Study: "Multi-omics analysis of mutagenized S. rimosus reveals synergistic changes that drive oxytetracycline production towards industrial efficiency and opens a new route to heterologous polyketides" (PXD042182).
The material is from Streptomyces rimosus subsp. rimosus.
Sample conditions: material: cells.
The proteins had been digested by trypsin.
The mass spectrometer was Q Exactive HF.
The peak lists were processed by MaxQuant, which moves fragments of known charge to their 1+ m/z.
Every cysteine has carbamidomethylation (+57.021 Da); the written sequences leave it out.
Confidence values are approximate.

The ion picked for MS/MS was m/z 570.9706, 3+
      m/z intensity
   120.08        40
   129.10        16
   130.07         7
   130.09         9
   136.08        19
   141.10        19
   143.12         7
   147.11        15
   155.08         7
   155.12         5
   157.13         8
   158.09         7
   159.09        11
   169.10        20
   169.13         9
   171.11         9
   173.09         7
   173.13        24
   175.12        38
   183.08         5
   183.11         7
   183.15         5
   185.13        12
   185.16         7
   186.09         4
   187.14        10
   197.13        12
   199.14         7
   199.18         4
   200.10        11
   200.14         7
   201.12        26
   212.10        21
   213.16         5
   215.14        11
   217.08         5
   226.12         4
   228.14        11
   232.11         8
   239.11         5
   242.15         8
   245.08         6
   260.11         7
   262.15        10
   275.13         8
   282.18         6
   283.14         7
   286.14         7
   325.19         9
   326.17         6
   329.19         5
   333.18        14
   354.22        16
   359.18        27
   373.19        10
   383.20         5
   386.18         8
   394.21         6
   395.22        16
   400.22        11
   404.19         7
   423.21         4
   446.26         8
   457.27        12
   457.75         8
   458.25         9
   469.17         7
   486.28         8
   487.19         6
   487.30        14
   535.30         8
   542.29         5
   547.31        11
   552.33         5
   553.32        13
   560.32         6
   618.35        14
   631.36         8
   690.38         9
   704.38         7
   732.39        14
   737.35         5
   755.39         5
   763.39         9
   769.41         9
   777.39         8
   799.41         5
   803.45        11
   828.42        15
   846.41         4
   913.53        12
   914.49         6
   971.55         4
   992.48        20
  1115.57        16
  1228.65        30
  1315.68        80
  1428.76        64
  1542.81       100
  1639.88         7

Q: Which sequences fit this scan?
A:
1. APNLSLMRPEDLAAGR, confident

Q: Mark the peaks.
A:
- a(2), 141.10
- y(1)-NH3, 158.09
- b(2), 169.10
- y(1), 175.12
- int. AAG, 200.10
- b(3), 283.14
- int. PNL, 325.19
- int. RPE, 383.20
- y(5), 487.30
- y(14)-NH3++, 763.39
- y(8), 828.42
- y(10), 1115.57
- y(11), 1228.65
- y(12), 1315.68
- y(13), 1428.76
- y(14), 1542.81
- y(15), 1639.88

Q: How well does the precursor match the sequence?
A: Referenced to the computed m/z of 570.9700, the error is +1.0 ppm.

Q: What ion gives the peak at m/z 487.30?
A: The identity of the m/z 487.30 peak is y(5): the last 5 residues (LAAGR), charge 1+.